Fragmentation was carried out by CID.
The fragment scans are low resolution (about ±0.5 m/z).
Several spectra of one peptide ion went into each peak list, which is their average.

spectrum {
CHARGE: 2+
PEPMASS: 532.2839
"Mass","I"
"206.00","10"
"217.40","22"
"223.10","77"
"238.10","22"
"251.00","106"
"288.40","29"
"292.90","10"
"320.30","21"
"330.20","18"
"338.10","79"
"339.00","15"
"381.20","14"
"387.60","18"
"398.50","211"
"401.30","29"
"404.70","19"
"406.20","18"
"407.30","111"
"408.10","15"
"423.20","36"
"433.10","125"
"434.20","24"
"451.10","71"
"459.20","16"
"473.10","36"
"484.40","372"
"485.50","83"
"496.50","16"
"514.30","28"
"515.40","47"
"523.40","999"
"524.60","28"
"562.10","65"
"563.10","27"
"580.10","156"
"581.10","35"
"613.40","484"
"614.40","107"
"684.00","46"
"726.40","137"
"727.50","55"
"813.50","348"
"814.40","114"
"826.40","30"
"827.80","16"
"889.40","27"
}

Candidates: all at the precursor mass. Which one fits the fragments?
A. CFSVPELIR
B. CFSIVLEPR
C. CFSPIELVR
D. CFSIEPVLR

D, peptide CFSIEPVLR. For the b and y ions, the match counts are 8 for A, 10 for B, 7 for C and 12 for D.

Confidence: confident
Peak identities:
- 223.10: a2+
- 251.00: b2+
- 288.40: y2+
- 338.10: b3+
- 398.50: y7-H2O++
- 407.30: y7++
- 423.20: a4+
- 433.10: b4-H2O+
- 434.20: b4-H2O+ M+1
- 451.10: b4+
- 484.40: y4+
- 485.50: y4+ M+1
- 523.40: prec-H2O++
- 562.10: b5-H2O+
- 563.10: b5-H2O+ M+1
- 580.10: b5+
- 581.10: b5+ M+1
- 613.40: y5+
- 614.40: y5+ M+1
- 726.40: y6+
- 727.50: y6+ M+1
- 813.50: y7+
- 814.40: y7+ M+1
- 889.40: b8+